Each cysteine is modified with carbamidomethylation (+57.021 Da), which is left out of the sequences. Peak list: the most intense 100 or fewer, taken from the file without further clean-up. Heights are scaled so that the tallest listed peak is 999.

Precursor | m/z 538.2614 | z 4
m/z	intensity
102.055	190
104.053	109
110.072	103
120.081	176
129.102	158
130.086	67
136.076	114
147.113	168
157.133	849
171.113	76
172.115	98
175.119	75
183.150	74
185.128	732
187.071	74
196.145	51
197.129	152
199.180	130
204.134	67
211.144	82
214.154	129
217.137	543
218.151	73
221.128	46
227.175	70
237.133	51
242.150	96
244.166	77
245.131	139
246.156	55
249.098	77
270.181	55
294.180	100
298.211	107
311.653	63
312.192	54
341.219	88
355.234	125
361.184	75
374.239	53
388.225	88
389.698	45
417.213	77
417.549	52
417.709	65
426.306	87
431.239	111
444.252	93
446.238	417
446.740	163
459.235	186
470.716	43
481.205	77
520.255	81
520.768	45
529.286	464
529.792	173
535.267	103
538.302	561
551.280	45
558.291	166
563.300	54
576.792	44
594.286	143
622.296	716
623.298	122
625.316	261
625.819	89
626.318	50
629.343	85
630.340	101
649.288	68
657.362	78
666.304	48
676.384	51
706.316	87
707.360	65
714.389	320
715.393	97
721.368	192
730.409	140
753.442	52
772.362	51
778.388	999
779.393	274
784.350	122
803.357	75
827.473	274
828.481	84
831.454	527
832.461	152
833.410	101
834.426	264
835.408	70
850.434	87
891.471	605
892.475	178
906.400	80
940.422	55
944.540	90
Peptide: (-17.03)-QHPLPSEEPLVHHDAGEFK
Conf.: highly likely, 90%
Mods: cyclisation to pyroglutamate on the N-terminus
Calculated mass: 2149.0229 Da
Precursor mass error: -3.0 ppm
Explained intensity: 15%
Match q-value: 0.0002
Observed mass: 2149.016 Da
Order taken from the database: Q1-H2, P3-L4, P5-E7, A15-E17
Fragment assignments:
* 147.113 = y1
* 294.180 = y2
* 551.280 = y5
* 666.304 = y6
* 803.357 = y7
* 940.422 = y8
* 470.716 = y8++
* 520.255 = y9++
* 576.792 = y10++
* 625.316 = y11++
* 417.213 = y11+++
* 249.098 = b2
* 459.235 = b4
* 772.362 = b7
* 129.102 = y1-H2O
* 130.086 = y1-NH3
* 649.288 = y6-NH3
* 431.239 = a4
* 102.055 = imm(E)
* 110.072 = imm(H)
* 120.081 = imm(F)
* 417.549 = y11+++ iso1
* 625.819 = y11++ iso1
* 626.318 = y11++ iso2

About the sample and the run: Digested with trypsin. The method of fragmentation was HCD.